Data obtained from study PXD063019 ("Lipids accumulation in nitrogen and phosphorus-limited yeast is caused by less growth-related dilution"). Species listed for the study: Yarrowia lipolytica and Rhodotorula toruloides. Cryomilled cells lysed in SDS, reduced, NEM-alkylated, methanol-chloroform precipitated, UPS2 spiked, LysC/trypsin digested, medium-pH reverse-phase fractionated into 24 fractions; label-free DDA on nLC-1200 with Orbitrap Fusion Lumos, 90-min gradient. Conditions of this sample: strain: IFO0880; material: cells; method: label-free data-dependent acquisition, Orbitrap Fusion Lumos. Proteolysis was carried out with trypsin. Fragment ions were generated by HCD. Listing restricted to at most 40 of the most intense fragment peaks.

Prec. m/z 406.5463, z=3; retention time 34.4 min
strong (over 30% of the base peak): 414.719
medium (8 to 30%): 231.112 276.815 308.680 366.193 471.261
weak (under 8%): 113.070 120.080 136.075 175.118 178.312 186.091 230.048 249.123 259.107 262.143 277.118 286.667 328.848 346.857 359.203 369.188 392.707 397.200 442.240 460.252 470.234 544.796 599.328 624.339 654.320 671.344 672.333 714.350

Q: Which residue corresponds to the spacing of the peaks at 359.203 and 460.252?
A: That is a gap of 101.049, so it matches threonine (T) (residue mass 101.048).

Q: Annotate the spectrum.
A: y1 175.118, y3 359.203, y4 460.252, y5(2+) 308.680, y6(2+) 366.193, y7(2+) 414.719, y7(3+) 276.815, y8(2+) 471.261, y9(2+) 544.796, b2 277.118, y4-H2O 442.240, y5-NH3 599.328, y6-NH3 714.350, b2-H2O 259.107, b8-NH3(2+) 470.234, a2 249.123, int(PDR) 369.188, int(PDRTPS) 654.320, F immonium 120.080

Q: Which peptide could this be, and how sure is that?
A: EFLPDRTPSR 0.99